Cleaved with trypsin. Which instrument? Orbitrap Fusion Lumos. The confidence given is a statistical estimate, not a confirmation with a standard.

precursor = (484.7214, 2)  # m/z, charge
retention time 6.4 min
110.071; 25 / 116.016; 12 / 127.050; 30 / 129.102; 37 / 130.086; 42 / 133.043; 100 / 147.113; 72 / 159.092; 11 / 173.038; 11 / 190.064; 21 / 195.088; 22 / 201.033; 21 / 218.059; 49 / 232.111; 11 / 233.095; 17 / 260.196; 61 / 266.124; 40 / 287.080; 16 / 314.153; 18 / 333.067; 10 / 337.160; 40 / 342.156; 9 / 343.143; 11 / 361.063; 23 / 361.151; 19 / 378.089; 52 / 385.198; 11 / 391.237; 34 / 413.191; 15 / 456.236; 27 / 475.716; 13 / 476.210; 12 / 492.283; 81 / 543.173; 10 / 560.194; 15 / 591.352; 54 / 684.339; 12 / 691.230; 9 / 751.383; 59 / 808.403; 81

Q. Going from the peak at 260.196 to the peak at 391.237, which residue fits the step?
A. It works out to 131.041, which fits methionine (M) (residue mass 131.040).

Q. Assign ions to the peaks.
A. y1-H2O 129.102 | y1-NH3 130.086 | a1 133.043 | y1 147.113 | a2 190.064 | b2 218.059 | int. TM 233.095 | y2 260.196 | int. C(+57.02)VT-H2O 343.143 | int. C(+57.02)VT 361.151 | b3 378.089 | y3 391.237 | precursor-H2O++ 475.716 | precursor-NH3++ 476.210 | y4 492.283 | b5-H2O 560.194 | y5 591.352 | b6-H2O 691.230 | y6 751.383 | y7 808.403

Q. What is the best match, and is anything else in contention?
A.
* C(+57.02)GC(+57.02)VTMLK, confident

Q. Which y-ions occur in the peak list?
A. y1, y2, y3, y4, y5, y6 and y7.